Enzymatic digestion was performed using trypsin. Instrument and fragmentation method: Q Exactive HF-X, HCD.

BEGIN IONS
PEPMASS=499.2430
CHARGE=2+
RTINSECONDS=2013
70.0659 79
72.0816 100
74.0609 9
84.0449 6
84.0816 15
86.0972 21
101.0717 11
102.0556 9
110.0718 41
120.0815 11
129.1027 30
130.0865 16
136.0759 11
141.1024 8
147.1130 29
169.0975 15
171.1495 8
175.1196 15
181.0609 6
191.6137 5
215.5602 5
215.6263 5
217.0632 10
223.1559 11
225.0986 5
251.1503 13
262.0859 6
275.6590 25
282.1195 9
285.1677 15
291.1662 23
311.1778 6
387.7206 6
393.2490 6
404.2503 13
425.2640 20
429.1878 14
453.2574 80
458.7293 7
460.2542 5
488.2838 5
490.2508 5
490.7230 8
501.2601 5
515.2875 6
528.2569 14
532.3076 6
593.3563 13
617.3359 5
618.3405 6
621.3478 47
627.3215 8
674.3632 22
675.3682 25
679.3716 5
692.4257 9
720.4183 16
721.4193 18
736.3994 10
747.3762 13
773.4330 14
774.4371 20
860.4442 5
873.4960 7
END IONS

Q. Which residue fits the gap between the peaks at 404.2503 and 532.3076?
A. Difference 128.0573, in line with glutamine (Q) (residue mass 128.0586).

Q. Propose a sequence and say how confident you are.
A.
#1 M[Oxidation]NGFQIGSK, 0.99

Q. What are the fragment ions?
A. 84.04 -> immonium Q-NH3 | 84.08 -> immonium K-NH3 | 86.10 -> immonium L/I | 101.07 -> immonium Q | 120.08 -> immonium F | 129.10 -> y1-H2O | 130.09 -> y1-NH3 | 147.11 -> y1 | 262.09 -> b2 | 291.17 -> y3 | 404.25 -> y4 | 515.29 -> y5-NH3 | 532.31 -> y5 | 679.37 -> y6 | 736.40 -> y7
Further peaks fit a co-eluting peptide: RGAPAPAVVGSHFVK, charge 3, m/z 498.29; its peaks: 285.17 -> b3 | 393.25 -> y3 | 453.26 -> b5 | 617.34 -> y5 | 621.35 -> b7 | 674.36 -> y6 | 720.42 -> b8 | 773.43 -> y7